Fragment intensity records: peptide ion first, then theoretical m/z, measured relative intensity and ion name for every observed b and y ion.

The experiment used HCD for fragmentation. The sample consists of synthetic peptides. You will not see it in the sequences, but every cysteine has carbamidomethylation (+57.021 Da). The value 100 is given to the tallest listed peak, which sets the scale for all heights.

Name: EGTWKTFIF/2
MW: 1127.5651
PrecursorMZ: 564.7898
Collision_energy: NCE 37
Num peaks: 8
166.086 100 y1
187.071 6 b2
279.170 13 y2
288.119 5 b3
602.293 3 b5
655.381 7 y5
703.341 14 b6
850.409 12 b7

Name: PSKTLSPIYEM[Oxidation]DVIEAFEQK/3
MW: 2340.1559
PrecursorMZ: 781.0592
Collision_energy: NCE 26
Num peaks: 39
147.113 7 y1
157.097 1 b3^2
185.092 4 b2
275.171 11 y2
313.187 12 b3
356.205 6 b7^2
404.214 11 y3
412.747 6 b8^2
414.235 5 b4
432.727 2 y7^2
494.279 8 b9^2
527.319 10 b5
551.282 21 y4
558.800 12 b10^2
613.292 6 y10^2
614.351 31 b6
622.320 28 y5
632.318 10 b11^2
677.813 5 y11^2
689.832 41 b12^2
711.404 4 b7
739.366 17 b13^2
751.362 60 y6
759.345 9 y12^2
795.908 6 b14^2
824.488 28 b8
860.429 6 b15^2
864.446 100 y7
895.948 3 b16^2
963.515 23 y8
987.551 17 b9
1034.003 2 b18^2
1078.542 28 y9
1098.032 2 b19^2
1116.594 10 b10
1122.559 2 y19^2
1225.577 15 y10
1354.620 8 y11
1517.683 5 y12

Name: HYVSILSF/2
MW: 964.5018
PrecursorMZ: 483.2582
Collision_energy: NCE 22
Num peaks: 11
166.086 79 y1
253.118 100 y2
301.130 3 b2
357.203 7 b6^2
366.202 4 y3
400.198 3 b3
400.719 14 b7^2
487.230 4 b4
600.314 33 b5
713.398 64 b6
800.430 31 b7

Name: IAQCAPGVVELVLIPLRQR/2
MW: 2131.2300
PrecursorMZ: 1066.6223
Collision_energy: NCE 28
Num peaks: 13
175.119 53 y1
544.255 39 b5
669.415 63 y5
794.998 100 y14^2
797.397 32 b8
830.517 40 y15^2
910.532 38 y16^2
974.562 42 y17^2
1025.508 28 b10
1107.736 47 y9
1237.661 23 b12
1350.745 28 b13
1588.990 32 y14

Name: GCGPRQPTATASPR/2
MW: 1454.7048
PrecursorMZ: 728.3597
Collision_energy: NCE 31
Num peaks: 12
175.119 31 y1
272.172 43 y2
359.204 16 y3
430.241 18 y4
528.235 22 b5
602.326 18 y6
619.834 26 y12^2
656.293 14 b6
800.426 100 y8
928.485 33 y9
1097.516 20 b11
1184.548 56 b12

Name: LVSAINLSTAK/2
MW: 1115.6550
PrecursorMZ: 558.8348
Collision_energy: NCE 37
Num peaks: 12
147.113 20 y1
213.160 52 b2
218.150 9 y2
300.192 9 b3
319.198 18 y3
406.230 41 y4
519.314 23 y5
633.357 39 y6
746.441 27 y7
817.478 16 y8
904.510 100 y9
1003.578 9 y10

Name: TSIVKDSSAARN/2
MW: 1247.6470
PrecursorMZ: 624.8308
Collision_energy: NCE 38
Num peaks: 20
133.061 8 y1
189.087 48 b2
289.162 3 y2
302.171 42 b3
360.199 5 y3
401.239 6 b4
424.715 33 y8^2
431.236 8 y4
474.249 17 y9^2
518.268 12 y5
530.791 7 y10^2
558.804 4 b11^2
574.307 9 y11^2
605.300 73 y6
644.361 3 b6
720.327 100 y7
848.422 93 y8
947.490 51 y9
1060.575 7 y10
1147.607 1 y11

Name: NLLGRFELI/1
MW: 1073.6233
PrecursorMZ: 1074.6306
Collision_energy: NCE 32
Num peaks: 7
228.134 33 b2
341.218 18 b3
554.341 47 b5
734.420 14 y6
830.452 100 b7
847.504 13 y7
943.536 54 b8

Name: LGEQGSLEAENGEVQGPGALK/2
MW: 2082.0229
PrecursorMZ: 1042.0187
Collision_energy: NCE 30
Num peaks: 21
147.113 10 y1
171.113 11 b2
260.197 15 y2
300.155 17 b3
428.214 21 b4
485.308 36 y5
542.330 100 y6
572.267 16 b6
670.388 38 y7
769.457 28 y8
814.394 11 b8
885.431 11 b9
955.521 37 y10
1014.474 10 b10
1069.564 40 y11
1198.606 41 y12
1269.643 64 y13
1398.686 53 y14
1511.770 23 y15
1598.802 14 y16
1655.823 15 y17

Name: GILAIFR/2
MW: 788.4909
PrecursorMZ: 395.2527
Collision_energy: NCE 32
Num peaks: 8
171.113 28 b2
175.119 27 y1
284.197 8 b3
322.187 16 y2
355.234 1 b4
435.271 43 y3
506.309 93 y4
619.393 100 y5

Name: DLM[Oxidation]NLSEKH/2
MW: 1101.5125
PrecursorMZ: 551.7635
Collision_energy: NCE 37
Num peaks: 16
156.077 100 y1
229.118 24 b2
284.172 18 y2
307.169 1 y5^2
364.190 2 y6^2
376.154 17 b3
413.214 6 y3
437.708 12 y7^2
490.197 5 b4
494.250 4 y8^2
500.246 29 y4
603.281 3 b5
613.330 13 y5
727.373 18 y6
874.409 8 y7
947.450 1 b8

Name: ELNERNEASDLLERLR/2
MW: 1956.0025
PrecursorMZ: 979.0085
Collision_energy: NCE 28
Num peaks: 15
175.119 9 y1
288.203 13 y2
444.304 30 y3
736.402 63 y12^2
756.363 18 b6
799.515 100 y6
800.924 18 y13^2
835.411 12 b14^2
885.406 23 b7
891.953 70 b15^2
914.487 69 y15^2
1072.611 16 y9
1158.502 95 b10
1201.654 10 y10
1513.713 11 b13

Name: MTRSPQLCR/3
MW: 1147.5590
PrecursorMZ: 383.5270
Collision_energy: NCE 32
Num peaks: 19
175.119 24 y1
224.620 1 y3^2
233.095 2 b2
238.618 2 b4^2
287.144 3 b5^2
335.150 23 y2
337.176 5 y5^2
351.174 1 b6^2
380.692 1 y6^2
389.197 5 b3
448.234 43 y3
458.743 20 y7^2
476.229 8 b4
509.267 100 y8^2
573.281 1 b5
576.292 8 y4
673.345 16 y5
701.340 5 b6
760.377 13 y6

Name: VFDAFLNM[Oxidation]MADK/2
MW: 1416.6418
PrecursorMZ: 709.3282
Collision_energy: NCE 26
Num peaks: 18
147.113 11 y1
247.144 38 b2
262.140 12 y2
333.177 11 y3
362.171 56 b3
433.208 28 b4
464.217 11 y4
493.228 4 y8^2
580.277 12 b5
611.253 8 y5
659.794 12 y11^2
693.361 7 b6
725.296 57 y6
838.380 72 y7
985.448 70 y8
1056.485 39 y9
1171.512 100 y10
1318.581 9 y11